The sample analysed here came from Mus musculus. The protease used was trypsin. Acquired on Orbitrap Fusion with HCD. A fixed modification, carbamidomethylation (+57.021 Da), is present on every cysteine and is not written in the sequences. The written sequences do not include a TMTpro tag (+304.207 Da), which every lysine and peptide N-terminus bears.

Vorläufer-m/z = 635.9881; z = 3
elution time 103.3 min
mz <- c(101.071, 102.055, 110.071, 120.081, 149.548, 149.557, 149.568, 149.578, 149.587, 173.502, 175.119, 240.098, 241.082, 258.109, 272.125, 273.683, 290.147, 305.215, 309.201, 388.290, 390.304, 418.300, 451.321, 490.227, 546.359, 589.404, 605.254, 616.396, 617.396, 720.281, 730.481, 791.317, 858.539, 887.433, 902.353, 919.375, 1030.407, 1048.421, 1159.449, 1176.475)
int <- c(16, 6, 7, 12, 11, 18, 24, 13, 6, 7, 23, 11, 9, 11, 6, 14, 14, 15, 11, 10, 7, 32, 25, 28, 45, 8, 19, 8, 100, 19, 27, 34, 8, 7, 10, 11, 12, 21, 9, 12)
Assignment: IQALQQ(deam)QADDAEDR
Probability correct: 95%
Calculated mass: 1904.9400 Da
Precursor error: +1.3 ppm
Matched intensity: 71%
Bonds covered: 12 of 13
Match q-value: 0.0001
Species: Mus musculus
Precursor neutral mass: 1904.942 Da
Stretches of unproven order: A11-E12
Explained peaks:
101.071 imm. Q
102.055 imm. E
175.119 y1+
258.109 int. QQ(deam)
290.147 y2+
305.215 intact tag
390.304 a1+
418.300 b1+
490.227 y4+
546.359 b2+
589.404 a3+
605.254 y5+
617.396 b3+
720.281 y6+
730.481 b4+
791.317 y7+
858.539 b5+
902.353 y8-NH3+
919.375 y8+
1030.407 y9-H2O+
1048.421 y9+
1159.449 y10-NH3+
1176.475 y10+